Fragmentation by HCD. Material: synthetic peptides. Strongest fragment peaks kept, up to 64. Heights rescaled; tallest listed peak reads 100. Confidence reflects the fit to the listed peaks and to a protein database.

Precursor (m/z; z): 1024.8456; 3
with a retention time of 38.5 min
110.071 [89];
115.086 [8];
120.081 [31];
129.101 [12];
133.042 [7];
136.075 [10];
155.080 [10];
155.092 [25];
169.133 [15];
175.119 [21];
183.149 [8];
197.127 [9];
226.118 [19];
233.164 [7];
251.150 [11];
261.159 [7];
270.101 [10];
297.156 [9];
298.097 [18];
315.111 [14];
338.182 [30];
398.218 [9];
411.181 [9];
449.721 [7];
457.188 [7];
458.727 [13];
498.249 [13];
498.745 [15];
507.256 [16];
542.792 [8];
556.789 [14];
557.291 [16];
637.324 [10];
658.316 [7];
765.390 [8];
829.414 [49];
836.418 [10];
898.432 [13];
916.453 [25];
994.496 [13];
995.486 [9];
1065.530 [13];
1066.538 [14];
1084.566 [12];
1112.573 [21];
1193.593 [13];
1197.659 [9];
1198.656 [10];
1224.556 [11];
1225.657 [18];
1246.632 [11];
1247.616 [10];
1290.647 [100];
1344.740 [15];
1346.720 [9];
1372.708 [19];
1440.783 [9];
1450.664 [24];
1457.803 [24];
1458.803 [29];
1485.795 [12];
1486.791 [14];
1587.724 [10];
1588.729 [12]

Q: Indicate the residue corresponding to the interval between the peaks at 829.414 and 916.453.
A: A gap of 87.039 fits serine (S), residue mass 87.032.

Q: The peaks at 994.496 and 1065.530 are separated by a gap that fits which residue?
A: The step is 71.034; alanine (A) has residue mass 71.037 and matches it.

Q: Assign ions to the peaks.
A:
- y1 +R, 175.119
- y2 +Y, 338.182
- y5 +GLE, 637.324
- y6 +Q, 765.390
- y7 +A, 836.418
- y9 +GT, 994.496
- y10 +A, 1065.530
- y12 +GA, 1193.593
- y13 +P, 1290.647
- y14 +C[Carbamidomethyl], 1450.664
- y15 +H, 1587.724
- b8, 829.414
- b9 +S, 916.453
- b9 2+, 458.727
- b10 2+ +P, 507.256
- b11 +V, 1112.573
- b11 2+, 556.789
- b12 +L, 1225.657
- b13 +F, 1372.708
- b14 +I, 1485.795
- b9-H2O, 898.432
- b9-H2O 2+, 449.721
- b10-H2O, 995.486
- b10-H2O 2+, 498.249
- b10-NH3 2+, 498.745
- a11, 1084.566
- a12, 1197.659
- a14, 1457.803
- internal PG, 155.080
- internal PV-CO, 169.133
- internal PV, 197.127
- internal PGA, 226.118
- internal LF-CO, 233.164
- internal IH, 251.150
- internal LF, 261.159
- internal HC[Carbamidomethyl]-CO, 270.101
- internal PGAA, 297.156
- internal HC[Carbamidomethyl], 298.097
- internal C[Carbamidomethyl]PG, 315.111
- internal FIH, 398.218
- internal IHC[Carbamidomethyl], 411.181
- immonium H, 110.071
- immonium F, 120.081
- immonium C(cam), 133.042
- immonium Y, 136.075
- b11 2+ isotope, 557.291
- y10 isotope, 1066.538
- a12 isotope, 1198.656
- a14 isotope, 1458.803
- b14 isotope, 1486.791
- y15 isotope, 1588.729

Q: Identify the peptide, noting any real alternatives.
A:
- QRALGTSDSPVLFIHC[Carbamidomethyl]PGAAGTAQGLEYR, confident, 98%